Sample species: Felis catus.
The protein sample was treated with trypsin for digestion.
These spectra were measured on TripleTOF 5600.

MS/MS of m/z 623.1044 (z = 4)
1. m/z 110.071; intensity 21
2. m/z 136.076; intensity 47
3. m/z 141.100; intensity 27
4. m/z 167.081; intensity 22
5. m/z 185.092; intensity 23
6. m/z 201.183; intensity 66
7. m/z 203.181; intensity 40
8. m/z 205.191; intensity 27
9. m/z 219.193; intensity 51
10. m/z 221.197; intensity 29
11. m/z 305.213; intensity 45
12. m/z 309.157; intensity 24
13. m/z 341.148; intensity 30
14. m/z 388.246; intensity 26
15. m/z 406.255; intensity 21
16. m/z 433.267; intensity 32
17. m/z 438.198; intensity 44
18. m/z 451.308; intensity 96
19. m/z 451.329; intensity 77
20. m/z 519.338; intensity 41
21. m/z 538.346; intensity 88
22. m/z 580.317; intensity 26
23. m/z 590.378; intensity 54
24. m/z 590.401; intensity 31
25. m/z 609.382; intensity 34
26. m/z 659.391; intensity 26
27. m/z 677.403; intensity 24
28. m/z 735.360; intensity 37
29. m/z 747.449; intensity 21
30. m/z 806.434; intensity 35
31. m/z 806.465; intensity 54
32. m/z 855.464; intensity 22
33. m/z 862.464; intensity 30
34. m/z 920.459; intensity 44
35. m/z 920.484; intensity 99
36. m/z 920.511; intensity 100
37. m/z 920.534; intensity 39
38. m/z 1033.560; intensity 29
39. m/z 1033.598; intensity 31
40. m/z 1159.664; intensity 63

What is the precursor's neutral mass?
2488.388 Da, the result of (m/z minus 1.00728) times 4.

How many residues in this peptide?
19 residues in total.

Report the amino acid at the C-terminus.
Lysine (K).

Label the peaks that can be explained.
| m/z | ion |
|---|---|
| 451.308 | y1 |
| 538.346 | y2 |
| 609.382 | y3 |
| 1159.664 | y9 |
| 406.255 | b1 |
| 519.338 | b2 |
| 590.378 | b3 |
| 677.403 | b4 |
| 806.465 | b5 |
| 920.511 | b6 |
| 1033.598 | b7 |
| 1033.560 | y18-H2O^2 |
| 659.391 | b4-H2O |
| 438.198 | PPGGE internal |
| 305.213 | intact tag |

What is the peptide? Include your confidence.
(itraq8)-TLASENIPSLPPGGELASK(itraq8)
P(correct): 0.99